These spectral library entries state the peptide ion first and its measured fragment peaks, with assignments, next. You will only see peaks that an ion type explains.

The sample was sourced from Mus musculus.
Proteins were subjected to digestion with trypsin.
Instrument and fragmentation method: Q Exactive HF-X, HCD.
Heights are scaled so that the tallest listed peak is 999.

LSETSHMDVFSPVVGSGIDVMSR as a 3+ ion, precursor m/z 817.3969
#1 173.129; 107 <a2>
#2 175.120; 270 <y1>
#3 201.124; 166 <b2>
#4 286.140; 148 <GID internal>
#5 318.132; 58 <SET internal>
#6 393.194; 80 <y3>
#7 492.259; 199 <y4>
#8 607.289; 162 <y5>
#9 657.294; 92 <b12-H2O++>
#10 666.297; 98 <b12++>
#11 777.399; 352 <y7>
#12 864.425; 366 <y8>
#13 921.447; 999 <y9>
#14 1000.452; 154 <b9>
#15 1020.516; 536 <y10>
#16 1119.563; 117 <y11>
#17 1147.503; 146 <b10>
#18 1198.642; 118 <y12-H2O>
#19 1216.535; 310 <b11-H2O>
#20 1234.538; 254 <b11>
#21 1430.670; 101 <b13>
Reliability: 99%

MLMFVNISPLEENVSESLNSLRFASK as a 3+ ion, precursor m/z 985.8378
#1 217.137; 578 <a2>
#2 228.134; 139 <NI internal>
#3 245.132; 817 <b2>
#4 251.123; 155 <MF-CO internal>
#5 279.117; 180 <MF internal>
#6 340.187; 104 <PLE internal>
#7 376.172; 405 <b3>
#8 378.184; 165 <MFV internal>
#9 392.199; 99 <LMF internal>
#10 452.250; 66 <y4>
#11 469.227; 66 <PLEE internal>
#12 491.270; 110 <LMFV internal>
#13 492.225; 44 <MFVN internal>
#14 495.245; 97 <a4>
#15 523.242; 126 <b4>
#16 594.313; 63 <a5>
#17 608.356; 89 <y5>
#18 622.307; 59 <b5>
#19 682.336; 71 <PLEENV internal>
#20 808.466; 90 <y7>
#21 832.414; 86 <b7-NH3>
#22 849.429; 86 <b7>
#23 1010.524; 803 <y18++>
#24 1054.043; 999 <y19++>
#25 1167.608; 468 <y21++>
#26 1217.141; 228 <y22++>
#27 1290.662; 154 <y23++>
#28 1320.670; 72 <y12-H2O>
#29 1338.703; 415 <y12>
#30 1437.761; 102 <y13>
#31 1551.806; 149 <y14>
#32 1680.851; 141 <y15>
#33 1809.877; 84 <y16>
#34 2020.033; 201 <y18>
#35 2107.038; 72 <y19>
Reliability: 99%

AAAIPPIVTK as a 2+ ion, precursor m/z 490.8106
#1 70.066; 524 <imm. P>
#2 72.081; 470 <imm. V>
#3 74.061; 149 <imm. T>
#4 84.081; 345 <imm. K-NH3>
#5 86.097; 999 <imm. L/I>
#6 129.102; 466 <y1-H2O>
#7 130.086; 221 <y1-NH3>
#8 143.082; 356 <b2>
#9 147.113; 333 <y1>
#10 214.119; 589 <b3>
#11 327.713; 147 <y6++>
#12 347.230; 35 <y3>
#13 407.265; 96 <PPIV internal>
#14 508.313; 30 <PPIVT internal>
#15 557.367; 74 <y5>
#16 636.411; 35 <y6-H2O>
#17 654.420; 565 <y6>
#18 767.501; 19 <y7>
Reliability: 99%

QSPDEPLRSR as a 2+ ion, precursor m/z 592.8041
#1 84.045; 129 <imm. E-H2O>
#2 86.097; 87 <imm. L/I>
#3 102.055; 110 <imm. E>
#4 175.119; 248 <y1>
#5 216.098; 90 <b2>
#6 262.151; 74 <y2>
#7 314.699; 113 <y5++>
#8 342.131; 70 <PDE internal>
#9 379.219; 386 <y6++>
#10 410.167; 42 <b4-H2O>
#11 476.746; 68 <y8-NH3++>
#12 485.260; 247 <y8++>
#13 584.293; 999 <precursor-NH3++>
#14 611.364; 89 <y5-NH3>
#15 628.390; 84 <y5>
#16 757.427; 66 <y6>
#17 952.477; 48 <y8-NH3>
#18 969.515; 62 <y8>
Reliability: 99%